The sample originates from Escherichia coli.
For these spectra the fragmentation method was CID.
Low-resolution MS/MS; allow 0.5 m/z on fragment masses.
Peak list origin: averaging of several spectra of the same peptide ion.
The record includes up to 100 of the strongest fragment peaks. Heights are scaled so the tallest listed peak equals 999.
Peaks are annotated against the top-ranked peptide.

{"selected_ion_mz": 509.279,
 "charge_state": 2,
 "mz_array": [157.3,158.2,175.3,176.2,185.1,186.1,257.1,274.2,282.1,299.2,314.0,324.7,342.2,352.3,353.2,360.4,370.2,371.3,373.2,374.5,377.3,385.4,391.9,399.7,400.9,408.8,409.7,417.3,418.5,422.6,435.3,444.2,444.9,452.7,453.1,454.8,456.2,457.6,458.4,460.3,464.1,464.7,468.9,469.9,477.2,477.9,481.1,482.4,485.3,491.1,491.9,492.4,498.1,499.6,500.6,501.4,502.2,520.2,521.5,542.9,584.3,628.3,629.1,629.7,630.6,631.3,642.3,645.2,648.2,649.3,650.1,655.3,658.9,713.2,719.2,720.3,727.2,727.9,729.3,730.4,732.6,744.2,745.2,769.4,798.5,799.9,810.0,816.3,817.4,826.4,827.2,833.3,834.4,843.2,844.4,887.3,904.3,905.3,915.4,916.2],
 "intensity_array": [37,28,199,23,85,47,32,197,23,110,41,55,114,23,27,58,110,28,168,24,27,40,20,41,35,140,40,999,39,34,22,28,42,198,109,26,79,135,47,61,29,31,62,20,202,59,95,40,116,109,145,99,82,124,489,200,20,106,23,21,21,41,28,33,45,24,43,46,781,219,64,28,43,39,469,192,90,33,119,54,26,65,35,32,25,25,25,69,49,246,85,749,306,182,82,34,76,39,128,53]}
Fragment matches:
ion	m/z
b2	185.1
y2-NH3	257.1
y2	274.2
b3-NH3	282.1
b3	299.2
b4	370.2
b4 isotope	371.3
y3	373.2
y7^2	417.3
y8^2	452.7
b5-NH3	481.1
b5	498.1
prec-H2O^2	500.6
y4	520.2
b6	645.2
y5	648.2
y5 isotope	649.3
y6	719.2
y6 isotope	720.3
b7-NH3	727.2
b7	744.2
b7 isotope	745.2
y7-NH3	816.3
b8-NH3	826.4
y7	833.3
y7 isotope	834.4
b8	843.2
y8	904.3
y8 isotope	905.3
Leading candidate: LANAQM(+15.99)VVR, probability 99%
Modified residues: oxidation on M6
Elemental formula: C42H76N14O13S
Intensity explained: 60%
Residues whose order the peaks leave open: none